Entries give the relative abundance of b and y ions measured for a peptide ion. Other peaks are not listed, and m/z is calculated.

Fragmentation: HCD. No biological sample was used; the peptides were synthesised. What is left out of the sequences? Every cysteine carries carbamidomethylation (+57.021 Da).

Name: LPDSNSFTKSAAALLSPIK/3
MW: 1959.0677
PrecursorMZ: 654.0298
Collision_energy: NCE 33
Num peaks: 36
147.113 36 y1
211.144 26 b2
260.197 9 y2
326.171 7 b3
357.250 99 y3
413.203 4 b4
444.282 61 y4
527.246 4 b5
539.264 2 b10^2
549.848 9 y11^2
557.366 41 y5
574.783 4 b11^2
600.372 6 y12^2
614.278 8 b6
645.820 17 b13^2
670.450 38 y6
673.906 9 y13^2
702.362 10 b14^2
717.422 12 y14^2
741.487 52 y7
761.346 4 b7
774.443 11 y15^2
812.524 55 y8
817.959 56 y16^2
862.394 7 b8
875.473 91 y17^2
883.561 40 y9
923.999 100 y18^2
970.593 85 y10
990.489 5 b9
1098.688 17 y11
1199.736 17 y12
1290.632 7 b13
1346.804 6 y13
1403.717 4 b14
1433.836 2 y14

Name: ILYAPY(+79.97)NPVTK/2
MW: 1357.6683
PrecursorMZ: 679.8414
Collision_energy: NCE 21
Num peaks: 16
147.113 1 y1
227.175 38 b2
248.160 2 y2
390.239 39 b3
444.282 2 y4
449.707 38 y7^2
461.276 36 b4
485.226 16 y8^2
558.325 1 y5
566.757 70 y9^2
623.299 9 y10^2
801.354 2 y6
898.407 100 y7
969.444 47 y8
1132.507 42 y9
1245.592 1 y10

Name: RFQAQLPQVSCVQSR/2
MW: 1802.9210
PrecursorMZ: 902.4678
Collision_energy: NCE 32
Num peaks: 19
175.119 60 y1
432.235 11 b3
485.267 14 b8^2
534.801 17 b9^2
631.331 23 b5
649.309 10 y5
736.341 11 y6
744.415 85 b6
835.409 11 y7
969.526 23 b8
1060.520 100 y9
1068.595 33 b9
1155.627 14 b10
1173.604 24 y10
1315.658 10 b11
1372.700 17 y12
1414.726 16 b12
1500.759 18 y13
1629.817 25 b14

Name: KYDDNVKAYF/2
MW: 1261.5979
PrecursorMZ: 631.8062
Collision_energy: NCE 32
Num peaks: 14
166.086 38 y1
292.166 10 b2
329.150 100 y2
407.193 21 b3
467.735 44 b8^2
522.219 19 b4
528.282 63 y4
549.267 27 b9^2
636.262 12 b5
735.331 83 b6
863.426 42 b7
934.463 44 b8
971.447 19 y8
1134.510 15 y9

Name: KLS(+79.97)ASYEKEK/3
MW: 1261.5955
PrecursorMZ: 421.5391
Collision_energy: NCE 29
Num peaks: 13
147.113 45 y1
202.629 6 y3^2
242.186 34 b2
276.155 39 y2
348.682 27 y5^2
392.198 18 y6^2
404.250 58 y3
427.716 9 y7^2
533.293 100 y4
567.254 13 b5
696.356 43 y5
783.388 19 y6
854.425 7 y7

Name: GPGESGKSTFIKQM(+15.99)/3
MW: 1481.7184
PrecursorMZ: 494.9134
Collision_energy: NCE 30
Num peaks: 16
155.081 33 b2
166.053 11 y1
212.103 19 b3
294.112 12 y2
341.146 12 b4
341.683 8 y5^2
422.207 33 y3
528.281 8 y9^2
535.291 31 y4
571.797 29 y10^2
613.294 6 b7
636.319 10 y11^2
664.829 100 y12^2
682.359 24 y5
801.374 5 b9
870.439 14 y7

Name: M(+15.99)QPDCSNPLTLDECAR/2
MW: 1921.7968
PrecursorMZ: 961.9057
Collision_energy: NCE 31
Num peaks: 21
175.119 2 y1
246.156 2 y2
276.101 35 b2
406.187 8 y3
488.181 1 b4
535.229 19 y4
648.212 2 b5
650.256 26 y5
718.319 1 y12^2
735.244 2 b6
763.340 21 y6
824.359 44 y14^2
849.287 2 b7
864.388 33 y7
977.472 8 y8
1074.525 100 y9
1188.568 18 y10
1275.600 16 y11
1435.630 12 y12
1550.657 4 y13
1647.710 30 y14

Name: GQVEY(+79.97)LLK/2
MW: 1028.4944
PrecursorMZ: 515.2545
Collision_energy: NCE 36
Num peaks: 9
147.113 31 y1
186.087 100 b2
260.197 26 y2
285.156 5 b3
373.281 19 y3
422.714 2 y6^2
616.311 41 y4
745.353 50 y5
844.422 56 y6

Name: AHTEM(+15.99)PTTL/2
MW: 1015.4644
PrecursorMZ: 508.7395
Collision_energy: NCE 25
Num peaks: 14
132.102 48 y1
209.103 40 b2
233.150 95 y2
293.618 5 b5^2
310.151 8 b3
334.197 5 y3
392.668 65 b7^2
431.250 40 y4
439.194 8 b4
443.192 15 b8^2
586.229 100 b5
683.282 5 b6
784.329 75 b7
885.377 48 b8

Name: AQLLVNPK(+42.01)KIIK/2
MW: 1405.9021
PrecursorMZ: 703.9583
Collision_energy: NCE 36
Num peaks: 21
147.113 11 y1
200.103 100 b2
260.197 6 y2
313.187 57 b3
373.281 2 y3
384.771 3 y6^2
426.271 10 b4
441.792 4 y7^2
501.376 10 y4
525.340 2 b5
547.868 2 y9^2
604.410 3 y10^2
639.382 1 b6
671.481 3 y5
768.534 42 y6
882.577 29 y7
906.541 1 b8
981.646 26 y8
1094.730 20 y9
1147.720 4 b10
1207.814 14 y10

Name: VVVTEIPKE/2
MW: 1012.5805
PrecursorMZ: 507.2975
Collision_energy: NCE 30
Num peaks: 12
199.144 78 b2
276.155 4 y2
298.213 6 b3
358.695 2 y6^2
373.208 100 y3
408.229 5 y7^2
486.292 12 y4
528.303 2 b5
615.335 11 y5
716.383 41 y6
815.451 92 y7
914.519 8 y8